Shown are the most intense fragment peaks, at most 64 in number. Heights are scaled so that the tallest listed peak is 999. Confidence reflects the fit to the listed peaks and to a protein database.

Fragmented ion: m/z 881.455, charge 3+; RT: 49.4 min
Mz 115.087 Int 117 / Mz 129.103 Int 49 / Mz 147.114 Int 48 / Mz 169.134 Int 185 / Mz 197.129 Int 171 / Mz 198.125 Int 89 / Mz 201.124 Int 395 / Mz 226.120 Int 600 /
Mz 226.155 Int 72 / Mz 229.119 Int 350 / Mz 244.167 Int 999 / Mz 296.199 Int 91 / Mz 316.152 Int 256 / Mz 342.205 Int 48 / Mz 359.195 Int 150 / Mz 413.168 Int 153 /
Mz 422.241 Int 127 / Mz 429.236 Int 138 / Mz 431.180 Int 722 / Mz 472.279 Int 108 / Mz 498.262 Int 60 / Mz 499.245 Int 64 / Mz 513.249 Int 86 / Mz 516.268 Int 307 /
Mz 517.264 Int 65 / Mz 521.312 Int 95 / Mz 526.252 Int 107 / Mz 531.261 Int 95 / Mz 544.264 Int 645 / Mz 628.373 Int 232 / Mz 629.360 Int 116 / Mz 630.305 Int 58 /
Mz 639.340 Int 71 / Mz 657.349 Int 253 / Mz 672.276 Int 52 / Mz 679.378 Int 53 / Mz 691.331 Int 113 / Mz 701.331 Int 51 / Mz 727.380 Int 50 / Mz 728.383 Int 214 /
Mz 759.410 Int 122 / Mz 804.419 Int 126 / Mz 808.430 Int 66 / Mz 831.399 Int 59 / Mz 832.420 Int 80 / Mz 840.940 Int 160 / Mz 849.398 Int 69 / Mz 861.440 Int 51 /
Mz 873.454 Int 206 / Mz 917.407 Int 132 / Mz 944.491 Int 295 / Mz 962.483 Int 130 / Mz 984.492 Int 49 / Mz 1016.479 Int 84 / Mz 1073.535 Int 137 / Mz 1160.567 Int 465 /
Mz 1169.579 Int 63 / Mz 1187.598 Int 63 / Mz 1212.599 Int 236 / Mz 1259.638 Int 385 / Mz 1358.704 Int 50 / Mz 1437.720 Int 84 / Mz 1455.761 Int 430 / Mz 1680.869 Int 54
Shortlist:
1. DLSDIIFGTPQPVVSEANMGVLDPK, probability 99%
Mods: none; Explained intensity: 84%; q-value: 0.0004; Measured neutral mass: 2641.343 Da; Peptide ends: one end was not made by the enzyme; Residues whose order the peaks leave open: D1-L2, P10-Q11, G20-V21
Fragment matches:
y2+	244.167
b4+	431.180
b5+	544.264
internal-PQ	226.120
y11+	1160.567
y14+	1455.761
a2+	201.124
y12+	1259.638
b2+	229.119
a5+	516.268
y9+	944.491
b3+	316.152
b6+	657.349
y6+	628.373
y14++	728.383
y8+	873.454
internal-PV-CO	169.134
internal-PV	197.129
y16++	840.940
b4-H2O+	413.168
y3+	359.195
internal-LSDI	429.236
y10+	1073.535
b9+	962.483
internal-PQPV	422.241
b7+	804.419
y7+	759.410
y4+	472.279
b5-H2O+	526.252
internal-PQPVV	521.312
internal-PVV	296.199
internal-PQ-CO	198.125
y16-NH3++	832.420
y2-H2O+	226.155
b6-H2O+	639.340
b11+	1187.598
b11-H2O+	1169.579
y16+	1680.869
b8+	861.440
y13+	1358.704
y1-H2O+	129.103
internal-DII	342.205
y1+	147.114

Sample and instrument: Sample: Desulfofundulus sp. TPOSR. Recorded for this sample: strain: TPOSR (DSM 110707); genome: GCF_011393055.1; material: cells; time: mid-exponential phase. Cleaved with trypsin. Tandem mass spectra were obtained on Orbitrap Exploris 480 by means of HCD fragmentation.